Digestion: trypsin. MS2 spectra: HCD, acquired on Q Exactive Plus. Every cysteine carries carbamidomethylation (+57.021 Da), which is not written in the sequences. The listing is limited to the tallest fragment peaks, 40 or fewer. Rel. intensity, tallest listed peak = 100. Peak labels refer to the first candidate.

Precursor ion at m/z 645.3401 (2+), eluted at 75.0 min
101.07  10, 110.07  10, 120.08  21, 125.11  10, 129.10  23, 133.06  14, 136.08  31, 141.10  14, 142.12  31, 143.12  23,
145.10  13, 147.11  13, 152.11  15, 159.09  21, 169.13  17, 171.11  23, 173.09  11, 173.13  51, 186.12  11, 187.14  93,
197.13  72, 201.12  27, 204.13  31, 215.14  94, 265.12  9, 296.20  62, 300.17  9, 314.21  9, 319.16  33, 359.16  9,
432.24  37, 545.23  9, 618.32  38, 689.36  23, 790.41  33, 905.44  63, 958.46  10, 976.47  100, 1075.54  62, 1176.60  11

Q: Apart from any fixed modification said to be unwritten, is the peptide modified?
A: The answer is no.

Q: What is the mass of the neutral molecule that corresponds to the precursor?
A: Subtract 1.00728 from the m/z and multiply the result by 2: 1288.666 Da.

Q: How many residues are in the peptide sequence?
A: Number of residues: 12.

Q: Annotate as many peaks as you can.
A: 147.11 (y1), 204.13 (y2), 319.16 (y3), 432.24 (y4), 618.32 (y5), 689.36 (y6), 790.41 (y7), 905.44 (y8), 976.47 (y9), 1075.54 (y10), 1176.60 (y11), 215.14 (b2), 314.21 (b3), 129.10 (y1-H2O), 186.12 (y2-H2O), 958.46 (y9-H2O), 197.13 (b2-H2O), 296.20 (b3-H2O), 187.14 (a2), 143.12 (int VA-CO), 145.10 (int TA-CO), 171.11 (int VA), 173.09 (int TA), 173.13 (int TV-CO), 201.12 (int TV), 300.17 (int WL), 359.16 (int ADTA), 159.09 (W immonium)

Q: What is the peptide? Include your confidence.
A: {"LTVADTAWLDGK": 0.99}

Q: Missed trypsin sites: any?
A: No, none.

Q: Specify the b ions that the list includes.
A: b2 and b3.